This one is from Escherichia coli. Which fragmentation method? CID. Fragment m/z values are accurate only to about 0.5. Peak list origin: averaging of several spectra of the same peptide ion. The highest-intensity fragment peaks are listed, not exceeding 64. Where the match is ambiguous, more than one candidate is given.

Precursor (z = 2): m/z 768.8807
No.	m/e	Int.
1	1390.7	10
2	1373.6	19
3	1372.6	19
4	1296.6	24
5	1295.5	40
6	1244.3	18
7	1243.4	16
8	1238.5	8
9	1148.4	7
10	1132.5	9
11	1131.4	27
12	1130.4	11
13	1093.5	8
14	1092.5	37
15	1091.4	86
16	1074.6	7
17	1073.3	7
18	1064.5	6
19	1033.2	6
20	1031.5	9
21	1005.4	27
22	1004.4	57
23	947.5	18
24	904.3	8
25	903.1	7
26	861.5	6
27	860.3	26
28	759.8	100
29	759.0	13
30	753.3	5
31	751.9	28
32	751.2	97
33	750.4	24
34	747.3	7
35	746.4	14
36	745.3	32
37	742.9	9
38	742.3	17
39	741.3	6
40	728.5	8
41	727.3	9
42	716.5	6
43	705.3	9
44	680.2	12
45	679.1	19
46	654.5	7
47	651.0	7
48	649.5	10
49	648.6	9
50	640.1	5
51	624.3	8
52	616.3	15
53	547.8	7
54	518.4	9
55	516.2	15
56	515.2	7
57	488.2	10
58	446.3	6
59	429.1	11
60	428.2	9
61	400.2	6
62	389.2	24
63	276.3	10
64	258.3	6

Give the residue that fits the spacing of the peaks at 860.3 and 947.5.
Difference 87.2, in line with serine (S) (residue mass 87.0).

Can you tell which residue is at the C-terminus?
The residue is lysine (K).

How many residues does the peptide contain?
14 residues long.

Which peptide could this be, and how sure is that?
1) QLGFSGSDEQVLEK (prob. 0.99)

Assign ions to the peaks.
- precursor-H2O²⁺, 759.8
- y10, 1091.4
- y9, 1004.4
- y12, 1295.5
- y10 13C, 1092.5
- y6, 745.3
- b11-NH3, 1131.4
- y9 13C, 1005.4
- y7, 860.3
- y3, 389.2
- y12 13C, 1296.6
- b13-H2O, 1372.6
- b13-NH3, 1373.6
- y8, 947.5
- y5, 616.3
- b5-NH3, 516.2
- y6 13C, 746.4
- b11-H2O, 1130.4
- b4-NH3, 429.1
- y4, 488.2
- y13²⁺, 705.3
- b11-NH3 13C, 1132.5
- y6-H2O, 727.3
- b4-H2O, 428.2
- b9-NH3, 904.3
- y11, 1238.5
- b11, 1148.4
- y10-H2O, 1073.3
- b5-H2O, 515.2
- b4, 446.3

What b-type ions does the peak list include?
b4 and b11.